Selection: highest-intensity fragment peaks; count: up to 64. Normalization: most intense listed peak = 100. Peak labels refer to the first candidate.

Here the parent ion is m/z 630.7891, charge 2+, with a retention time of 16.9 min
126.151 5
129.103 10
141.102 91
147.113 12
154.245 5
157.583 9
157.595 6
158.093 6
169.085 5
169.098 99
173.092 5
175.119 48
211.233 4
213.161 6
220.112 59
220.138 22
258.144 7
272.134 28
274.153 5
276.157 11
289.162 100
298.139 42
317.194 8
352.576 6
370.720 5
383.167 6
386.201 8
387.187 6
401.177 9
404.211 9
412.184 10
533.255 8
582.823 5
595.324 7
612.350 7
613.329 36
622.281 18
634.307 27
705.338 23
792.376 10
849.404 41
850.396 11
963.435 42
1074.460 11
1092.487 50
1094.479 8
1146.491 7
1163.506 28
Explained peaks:
* 129.103 = y1-H2O
* 141.102 = a2
* 147.113 = y1
* 169.098 = b2
* 173.092 = int. AT
* 258.144 = y2-H2O
* 276.157 = y2
* 298.139 = b3
* 386.201 = y3-H2O
* 387.187 = y3-NH3
* 404.211 = y3
* 412.184 = b4
* 533.255 = y4
* 622.281 = parent-NH3^2
* 634.307 = y5
* 705.338 = y6
* 792.376 = y7
* 849.404 = y8
* 963.435 = y9
* 1074.460 = y10-H2O
* 1092.487 = y10
* 1146.491 = y11-NH3
* 1163.506 = y11
Match: PAENGSATEQEK (confidence 0.99)
PTMs: none; Precursor error: +0.5 ppm; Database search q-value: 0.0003; Protein: A-kinase anchor protein 200 (Akap200, Q9VLL3); Position in protein: 208-219; Organism: Drosophila melanogaster; Observed mass: 1259.564 Da

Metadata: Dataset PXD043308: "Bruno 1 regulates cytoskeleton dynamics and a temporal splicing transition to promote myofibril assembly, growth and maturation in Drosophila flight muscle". Organism(s): Drosophila melanogaster. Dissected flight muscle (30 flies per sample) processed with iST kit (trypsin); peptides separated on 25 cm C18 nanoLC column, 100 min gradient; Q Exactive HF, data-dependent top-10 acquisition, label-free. The sample: material: flight muscle. Proteolytic enzyme: trypsin. The peptide ions were fragmented by HCD; the mass spectrometer was Q Exactive HF.